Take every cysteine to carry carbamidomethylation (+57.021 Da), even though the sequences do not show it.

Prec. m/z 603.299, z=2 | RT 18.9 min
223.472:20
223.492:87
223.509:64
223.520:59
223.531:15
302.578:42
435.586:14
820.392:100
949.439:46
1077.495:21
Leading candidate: KQEPYNEAAR
Probability correct: 0.90
Mods: none
Theoretical neutral mass: 1204.5836 Da
Bonds covered: 3 of 9
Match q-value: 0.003
Protein match: Uncharacterized protein yqjG (KK1_014332, A0A151SVU0)
Position in protein: 230-239
Protein's organism: Cajanus cajan
Precursor neutral mass: 1204.583 Da
Fragment matches:
820.392	y7
949.439	y8
1077.495	y9

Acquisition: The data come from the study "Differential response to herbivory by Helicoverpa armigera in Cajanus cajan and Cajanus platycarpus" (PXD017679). Biological source: Cajanus cajan. Sample details: material: leaf. The peptides come from proteins digested with trypsin. Instrument = Q Exactive HF.